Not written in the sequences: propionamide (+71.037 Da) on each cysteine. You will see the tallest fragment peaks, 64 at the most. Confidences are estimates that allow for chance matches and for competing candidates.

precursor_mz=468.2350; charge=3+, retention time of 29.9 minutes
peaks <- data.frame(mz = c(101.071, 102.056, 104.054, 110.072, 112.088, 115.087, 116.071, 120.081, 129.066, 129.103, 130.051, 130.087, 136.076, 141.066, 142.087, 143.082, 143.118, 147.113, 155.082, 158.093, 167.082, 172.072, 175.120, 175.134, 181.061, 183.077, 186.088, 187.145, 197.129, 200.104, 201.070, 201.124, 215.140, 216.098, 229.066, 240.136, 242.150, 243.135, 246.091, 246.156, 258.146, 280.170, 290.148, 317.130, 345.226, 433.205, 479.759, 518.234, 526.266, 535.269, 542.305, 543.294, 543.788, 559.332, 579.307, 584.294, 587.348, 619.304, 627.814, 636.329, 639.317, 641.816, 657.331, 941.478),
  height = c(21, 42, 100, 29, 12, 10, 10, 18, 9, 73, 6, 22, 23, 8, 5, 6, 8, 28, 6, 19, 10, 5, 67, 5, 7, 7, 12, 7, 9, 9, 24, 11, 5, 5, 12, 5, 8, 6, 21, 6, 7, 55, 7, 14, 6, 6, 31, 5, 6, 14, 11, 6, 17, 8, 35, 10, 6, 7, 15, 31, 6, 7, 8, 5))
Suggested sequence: MNAQGNLDLRDR
Assignment confidence: secure
Modified residues: none
Calculated mass: 1401.6783 Da
Precursor error: +3.5 ppm
Intensity explained: 52%
Measured neutral mass: 1401.683 Da
Order not shown by the fragments: G5-D8, L9-R10
Peak identities: 101.07 [imm(Q)]; 104.05 [imm(M)]; 112.09 [imm(R-NH3)]; 158.09 [y1-NH3]; 172.07 [int GN]; 175.12 [y1]; 186.09 [int NA]; 200.10 [int AQ]; 229.07 [b2-NH3]; 246.09 [b2]; 280.17 [y4++]; 290.15 [y2]; 317.13 [b3]; 479.76 [y8++]; 535.27 [y9-NH3++]; 542.31 [y4-NH3]; 543.79 [y9++]; 559.33 [y4]; 579.31 [y10++]; 627.81 [y11-NH3++]; 636.33 [y11++]; 657.33 [y5-NH3]; 941.48 [y8-NH3]

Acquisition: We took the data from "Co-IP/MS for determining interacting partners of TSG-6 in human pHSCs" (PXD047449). The sample under study is from Homo sapiens. Sample conditions: material: primary hepatic stellate cells; treatment: recombinant His-tagged TSG-6; time: 2 h; extract: anti-His tag co-immunoprecipitation. The proteins were cleaved with trypsin. Measured on Orbitrap Fusion (HCD).